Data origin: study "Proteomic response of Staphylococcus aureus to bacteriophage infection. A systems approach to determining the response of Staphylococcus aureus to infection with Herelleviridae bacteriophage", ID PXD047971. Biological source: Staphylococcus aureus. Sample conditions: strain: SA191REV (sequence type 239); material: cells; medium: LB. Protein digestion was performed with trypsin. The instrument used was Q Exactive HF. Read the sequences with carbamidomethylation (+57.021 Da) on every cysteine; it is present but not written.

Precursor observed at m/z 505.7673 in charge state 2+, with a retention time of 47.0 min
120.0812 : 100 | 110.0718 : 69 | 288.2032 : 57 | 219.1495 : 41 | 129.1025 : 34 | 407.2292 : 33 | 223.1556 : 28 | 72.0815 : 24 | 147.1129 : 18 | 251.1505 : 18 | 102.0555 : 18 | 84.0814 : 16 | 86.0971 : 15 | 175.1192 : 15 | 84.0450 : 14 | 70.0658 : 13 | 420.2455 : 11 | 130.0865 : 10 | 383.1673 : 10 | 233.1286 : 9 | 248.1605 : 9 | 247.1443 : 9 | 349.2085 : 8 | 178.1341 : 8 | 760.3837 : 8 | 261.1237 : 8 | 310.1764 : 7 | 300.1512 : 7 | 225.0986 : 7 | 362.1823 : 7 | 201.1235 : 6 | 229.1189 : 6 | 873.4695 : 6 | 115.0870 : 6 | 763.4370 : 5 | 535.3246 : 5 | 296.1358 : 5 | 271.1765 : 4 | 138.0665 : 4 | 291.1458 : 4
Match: HLEEVDIR
Certainty: high
Next best: none found
Modified residues: none | Elemental formula: C43H71N13O15 | Theoretical neutral mass: 1009.5193 Da | Explained intensity: 41% | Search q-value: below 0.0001 | Precursor neutral mass: 1009.520 Da
Annotated peaks:
imm. H	110.0718
y(2)	288.2032
a(2)	223.1556
imm. V	72.0815
b(2)	251.1505
imm. E	102.0555
imm. L/I	86.0971
y(1)	175.1192
imm. E-H2O	84.0450
y(6)	760.3837
b(3)-H2O	362.1823
y(7)	873.4695
y(2)-NH3	271.1765